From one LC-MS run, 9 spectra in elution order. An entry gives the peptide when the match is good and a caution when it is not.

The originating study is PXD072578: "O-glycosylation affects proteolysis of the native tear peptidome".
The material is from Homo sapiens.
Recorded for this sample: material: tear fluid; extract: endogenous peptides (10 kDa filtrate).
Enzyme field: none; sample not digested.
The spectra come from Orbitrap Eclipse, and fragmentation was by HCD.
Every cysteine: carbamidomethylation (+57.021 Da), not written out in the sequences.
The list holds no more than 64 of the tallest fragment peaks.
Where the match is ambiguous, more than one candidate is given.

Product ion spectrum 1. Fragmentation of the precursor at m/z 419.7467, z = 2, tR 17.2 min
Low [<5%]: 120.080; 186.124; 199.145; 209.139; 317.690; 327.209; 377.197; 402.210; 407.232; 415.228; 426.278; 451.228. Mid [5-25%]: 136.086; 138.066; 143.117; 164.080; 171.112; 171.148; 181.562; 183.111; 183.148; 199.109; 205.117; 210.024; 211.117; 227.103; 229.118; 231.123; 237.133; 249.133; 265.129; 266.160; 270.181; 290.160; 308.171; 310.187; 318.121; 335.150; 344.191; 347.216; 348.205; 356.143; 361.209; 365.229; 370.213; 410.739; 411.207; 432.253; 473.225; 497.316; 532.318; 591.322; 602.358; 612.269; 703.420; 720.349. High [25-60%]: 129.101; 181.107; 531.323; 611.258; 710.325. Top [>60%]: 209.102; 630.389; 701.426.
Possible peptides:
1. HAVVARSV [95%]
PTMs: none
Marked peaks: y2+ +SV = 205.117; y4+ +AR = 432.253; y5+ +V = 531.323; y6+ +V = 630.389; y7+ +A = 701.426; b2+ +HA = 209.102; b3+ +V = 308.171; b6++ +VAR = 317.690; b7++ +S = 361.209; y3-NH3+ = 344.191; y4-NH3+ = 415.228; b3-H2O+ = 290.160; a2+ = 181.107; prec-H2O++ = 410.739; AV-CO internal = 143.117; AV internal = 171.112; AVV internal = 270.181; VAR internal = 327.209; VVAR internal = 426.278

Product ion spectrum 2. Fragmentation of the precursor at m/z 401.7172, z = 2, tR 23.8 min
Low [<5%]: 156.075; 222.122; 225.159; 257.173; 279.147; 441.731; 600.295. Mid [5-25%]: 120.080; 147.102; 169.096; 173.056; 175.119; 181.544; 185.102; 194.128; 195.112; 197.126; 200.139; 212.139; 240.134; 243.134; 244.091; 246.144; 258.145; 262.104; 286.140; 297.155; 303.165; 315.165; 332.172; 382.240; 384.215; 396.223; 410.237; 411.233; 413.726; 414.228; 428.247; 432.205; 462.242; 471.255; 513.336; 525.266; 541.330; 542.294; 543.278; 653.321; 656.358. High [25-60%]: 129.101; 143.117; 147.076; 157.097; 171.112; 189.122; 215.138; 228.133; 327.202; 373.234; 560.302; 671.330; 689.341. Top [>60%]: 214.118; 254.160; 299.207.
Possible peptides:
1. LEKGLDGA [98%]
PTMs: none
Marked peaks: y2+ +GA = 147.076; y3+ +D = 262.104; y5+ +GL = 432.205; y6+ +K = 560.302; y7+ +E = 689.341; b2+ +LE = 243.134; b4+ +KG = 428.247; b5+ +L = 541.330; b6+ +D = 656.358; y3-H2O+ = 244.091; y6-H2O+ = 542.294; y6-NH3+ = 543.278; y7-H2O+ = 671.330; b4-H2O+ = 410.237; a2+ = 215.138; a5+ = 513.336; GLD internal = 286.140; EKG-H2O internal = 297.155; KGL internal = 299.207; EKG internal = 315.165

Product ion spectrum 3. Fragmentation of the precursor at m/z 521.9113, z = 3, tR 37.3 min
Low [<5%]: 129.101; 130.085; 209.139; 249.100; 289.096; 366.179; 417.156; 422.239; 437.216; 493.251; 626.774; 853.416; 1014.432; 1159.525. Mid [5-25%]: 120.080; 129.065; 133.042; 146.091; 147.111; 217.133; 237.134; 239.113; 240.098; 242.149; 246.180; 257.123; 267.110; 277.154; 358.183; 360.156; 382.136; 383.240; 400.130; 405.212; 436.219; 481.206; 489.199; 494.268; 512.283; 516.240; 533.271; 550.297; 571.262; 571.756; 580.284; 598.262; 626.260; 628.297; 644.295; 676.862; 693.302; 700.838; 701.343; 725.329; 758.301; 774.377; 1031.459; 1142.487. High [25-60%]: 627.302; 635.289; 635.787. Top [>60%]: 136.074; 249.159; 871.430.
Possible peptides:
1. YLQQCPFDEHVK [99%]
PTMs: only the fixed ones
Marked peaks: y1+ +K = 147.111; y2+ +V = 246.180; y3+ +H = 383.240; y4+ +E = 512.283; y5+ +D = 627.302; y6+ +F = 774.377; y7+ +P = 871.430; y7++ = 436.219; y8+ +C = 1031.459; y8++ = 516.240; y9+ +Q = 1159.525; y10++ +Q = 644.295; y11++ +L = 700.838; b2+ +YL = 277.154; b3+ +Q = 405.212; b4+ +Q = 533.271; b5+ +C = 693.302; y1-H2O+ = 129.101; y1-NH3+ = 130.085; y4-H2O+ = 494.268; y7-H2O+ = 853.416; y8-NH3+ = 1014.432; y9-NH3+ = 1142.487; y9-H2O++ = 571.262; y9-NH3++ = 571.756; y10-H2O++ = 635.289; y10-NH3++ = 635.787; a2+ = 249.159; HV-CO internal = 209.139; HV internal = 237.134; EH-CO internal = 239.113; LQ internal = 242.149; EH-H2O internal = 249.100; QQ internal = 257.123; EH internal = 267.110; QC internal = 289.096; PFD internal = 360.156; EHV internal = 366.179; DEH internal = 382.136; QQC internal = 417.156; DEHV internal = 481.206; PFDE internal = 489.199; PFDEH internal = 626.260; PFDEHV internal = 725.329; F immonium = 120.080; C(cam) immonium = 133.042; Y immonium = 136.074; y11++ isotope = 701.343

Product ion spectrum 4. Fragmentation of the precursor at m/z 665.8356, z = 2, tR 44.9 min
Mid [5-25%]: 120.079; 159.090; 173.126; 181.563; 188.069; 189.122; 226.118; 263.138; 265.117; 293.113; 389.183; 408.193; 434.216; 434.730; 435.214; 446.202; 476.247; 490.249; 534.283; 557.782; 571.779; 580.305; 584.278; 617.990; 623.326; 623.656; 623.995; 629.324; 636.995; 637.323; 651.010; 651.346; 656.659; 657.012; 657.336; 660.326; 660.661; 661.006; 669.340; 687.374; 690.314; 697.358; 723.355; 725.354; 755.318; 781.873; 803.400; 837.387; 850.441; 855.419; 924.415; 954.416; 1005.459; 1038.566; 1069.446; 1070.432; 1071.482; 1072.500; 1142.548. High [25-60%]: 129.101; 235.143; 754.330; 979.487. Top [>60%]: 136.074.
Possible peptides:
1. YEKYLGPQYVA [80%]
2. none of these [20%]
Marked peaks: y2+ +VA = 189.122; y9+ = 1038.566; b2+ +YE = 293.113; b4+ +KY = 584.278; b5+ +L = 697.358; b8+ +GPQ = 979.487; b8++ = 490.249; b9+ +Y = 1142.548; b9++ = 571.779; a2+ = 265.117; prec-NH3++ = 657.336; PQY internal = 389.183; GPQY internal = 446.202; Y immonium = 136.074

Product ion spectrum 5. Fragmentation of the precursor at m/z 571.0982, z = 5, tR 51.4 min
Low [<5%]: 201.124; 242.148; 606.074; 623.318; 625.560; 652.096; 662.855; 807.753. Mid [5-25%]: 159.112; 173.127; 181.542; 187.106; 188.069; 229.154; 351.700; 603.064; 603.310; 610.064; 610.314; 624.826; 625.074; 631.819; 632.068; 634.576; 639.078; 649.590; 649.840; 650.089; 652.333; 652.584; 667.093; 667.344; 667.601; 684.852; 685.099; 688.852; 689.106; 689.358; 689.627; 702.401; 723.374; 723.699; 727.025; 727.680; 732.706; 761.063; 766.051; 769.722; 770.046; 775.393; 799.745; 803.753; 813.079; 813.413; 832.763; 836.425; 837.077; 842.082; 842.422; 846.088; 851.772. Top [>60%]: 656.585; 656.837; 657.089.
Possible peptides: not identified

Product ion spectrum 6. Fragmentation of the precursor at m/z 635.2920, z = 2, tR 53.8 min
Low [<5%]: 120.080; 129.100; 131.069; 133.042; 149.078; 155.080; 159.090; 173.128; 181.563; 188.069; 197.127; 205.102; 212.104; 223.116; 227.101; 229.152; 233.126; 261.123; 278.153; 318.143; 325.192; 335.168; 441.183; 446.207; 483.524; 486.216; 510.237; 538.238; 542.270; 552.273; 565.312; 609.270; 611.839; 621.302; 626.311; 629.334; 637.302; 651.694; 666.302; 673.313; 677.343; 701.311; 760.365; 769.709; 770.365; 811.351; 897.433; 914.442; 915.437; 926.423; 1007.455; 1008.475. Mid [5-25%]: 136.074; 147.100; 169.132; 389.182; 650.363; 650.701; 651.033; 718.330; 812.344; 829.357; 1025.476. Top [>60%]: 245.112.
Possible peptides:
1. YGYGPYQPVPE [85%]
2. none of these [15%]
PTMs: none
Marked peaks: y2+ +PE = 245.112; b4+ = 441.183; b5+ +P = 538.238; b6+ +Y = 701.311; b7+ +Q = 829.357; b8+ +P = 926.423; b9+ +V = 1025.476; y2-H2O+ = 227.101; y5-NH3+ = 552.273; b7-H2O+ = 811.351; b7-NH3+ = 812.344; b9-H2O+ = 1007.455; b9-NH3+ = 1008.475; a5+ = 510.237; QPV internal = 325.192; GPYQ internal = 446.207; Y immonium = 136.074

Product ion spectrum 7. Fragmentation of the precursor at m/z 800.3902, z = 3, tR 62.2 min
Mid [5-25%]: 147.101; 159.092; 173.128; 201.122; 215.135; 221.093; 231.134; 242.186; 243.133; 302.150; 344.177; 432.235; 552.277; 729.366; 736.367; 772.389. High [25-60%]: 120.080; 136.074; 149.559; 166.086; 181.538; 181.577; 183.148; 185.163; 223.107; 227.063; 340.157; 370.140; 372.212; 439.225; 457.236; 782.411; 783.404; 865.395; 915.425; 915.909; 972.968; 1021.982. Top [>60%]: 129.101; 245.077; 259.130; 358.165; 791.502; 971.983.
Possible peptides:
1. EDLVLTGYQVDKNKDDELTGF [90%]
PTMs: none
Marked peaks: y1+ +F = 166.086; y2+ +G = 223.107; y16++ = 915.425; y17++ +L = 971.983; b2+ +ED = 245.077; b3+ +L = 358.165; b4+ +V = 457.236; b2-H2O+ = 227.063; b4-H2O+ = 439.225; b13-H2O++ = 729.366; b17-H2O++ = 972.968; F immonium = 120.080; Y immonium = 136.074

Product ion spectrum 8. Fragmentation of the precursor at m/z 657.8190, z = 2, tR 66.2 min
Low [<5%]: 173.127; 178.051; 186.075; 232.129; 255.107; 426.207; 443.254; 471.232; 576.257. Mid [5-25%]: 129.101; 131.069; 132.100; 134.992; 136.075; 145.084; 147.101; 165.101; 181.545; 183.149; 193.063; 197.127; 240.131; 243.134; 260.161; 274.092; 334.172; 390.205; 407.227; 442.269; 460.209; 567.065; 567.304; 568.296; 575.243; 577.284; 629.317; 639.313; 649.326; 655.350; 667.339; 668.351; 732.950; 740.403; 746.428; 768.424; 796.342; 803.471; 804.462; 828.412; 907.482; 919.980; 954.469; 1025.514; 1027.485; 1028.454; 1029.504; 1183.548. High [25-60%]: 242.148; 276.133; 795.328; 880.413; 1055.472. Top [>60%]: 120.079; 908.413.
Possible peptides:
1. DRSTDYGIFQI [95%]
PTMs: none
Marked peaks: y1+ +I = 132.100; y2+ +Q = 260.161; y3+ +F = 407.227; y6+ +YGI = 740.403; b4+ = 460.209; b5+ +D = 575.243; b7+ +YG = 795.328; b8+ +I = 908.413; b9+ +F = 1055.472; b10+ +Q = 1183.548; y2-H2O+ = 242.148; y2-NH3+ = 243.134; y3-NH3+ = 390.205; y9-H2O+ = 1025.514; b2-NH3+ = 255.107; a8+ = 880.413; a9+ = 1027.485; FQ internal = 276.133; F immonium = 120.079; Y immonium = 136.075

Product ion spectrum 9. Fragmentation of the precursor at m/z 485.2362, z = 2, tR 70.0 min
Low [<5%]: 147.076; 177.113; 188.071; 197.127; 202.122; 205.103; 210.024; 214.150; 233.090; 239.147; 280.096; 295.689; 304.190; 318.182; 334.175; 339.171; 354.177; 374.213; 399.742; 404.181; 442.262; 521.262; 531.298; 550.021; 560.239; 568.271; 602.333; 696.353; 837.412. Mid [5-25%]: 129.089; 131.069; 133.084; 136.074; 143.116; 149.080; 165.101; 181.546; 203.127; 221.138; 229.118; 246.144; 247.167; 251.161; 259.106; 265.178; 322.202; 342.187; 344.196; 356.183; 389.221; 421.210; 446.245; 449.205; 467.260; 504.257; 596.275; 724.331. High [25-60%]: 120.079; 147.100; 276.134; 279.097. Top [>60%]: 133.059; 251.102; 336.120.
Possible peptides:
1. DYGIFQIN [90%]
PTMs: none
Marked peaks: y1+ +N = 133.059; y2+ +I = 246.144; y4+ +FQ = 521.262; b2+ +DY = 279.097; b3+ +G = 336.120; b4+ +I = 449.205; b5+ +F = 596.275; b6+ +Q = 724.331; b7+ +I = 837.412; y2-NH3+ = 229.118; a2+ = 251.102; a4+ = 421.210; FQ internal = 276.134; GIF internal = 318.182; YGI internal = 334.175; IFQ internal = 389.221; F immonium = 120.079; Y immonium = 136.074